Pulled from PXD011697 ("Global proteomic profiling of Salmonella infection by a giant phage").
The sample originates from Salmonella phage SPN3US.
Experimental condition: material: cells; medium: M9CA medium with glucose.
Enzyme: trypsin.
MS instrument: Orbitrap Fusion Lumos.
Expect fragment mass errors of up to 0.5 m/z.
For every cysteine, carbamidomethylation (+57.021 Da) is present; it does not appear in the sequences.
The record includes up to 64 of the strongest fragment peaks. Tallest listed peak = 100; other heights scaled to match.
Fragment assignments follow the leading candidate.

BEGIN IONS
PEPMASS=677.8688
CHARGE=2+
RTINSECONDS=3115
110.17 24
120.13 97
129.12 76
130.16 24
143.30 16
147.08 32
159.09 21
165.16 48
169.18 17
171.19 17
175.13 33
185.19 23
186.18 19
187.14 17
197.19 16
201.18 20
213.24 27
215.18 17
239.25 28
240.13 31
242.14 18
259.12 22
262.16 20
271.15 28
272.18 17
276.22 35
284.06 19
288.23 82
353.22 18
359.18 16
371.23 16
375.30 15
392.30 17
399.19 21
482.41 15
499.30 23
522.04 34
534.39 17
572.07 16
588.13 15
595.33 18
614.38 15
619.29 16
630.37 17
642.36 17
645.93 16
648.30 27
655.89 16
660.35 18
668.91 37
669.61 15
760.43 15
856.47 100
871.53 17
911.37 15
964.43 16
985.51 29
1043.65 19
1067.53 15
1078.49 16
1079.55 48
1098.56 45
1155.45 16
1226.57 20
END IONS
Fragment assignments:
y7: 856.47
y2: 288.23
y9: 1098.56
precursor-H2O²⁺: 668.91
y1: 175.13
b2-NH3: 240.13
y8: 985.51
b2-H2O: 239.25
y2-NH3: 271.15
b4: 499.30
y10: 1226.57
b3-NH3: 353.22
b9²⁺: 534.39
y5: 630.37
b9: 1067.53
Candidate: KQLEPENLDLR
Confidence in the match: 0.99
Monoisotopic mass: 1353.7252 Da; Precursor error: -1.6 ppm; Backbone bonds with an ion: 7 of 10; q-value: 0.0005; From protein: Uncharacterized protein (SPN3US_0005, G5DE98); Stretches of unproven order: P5-E6, N7-D9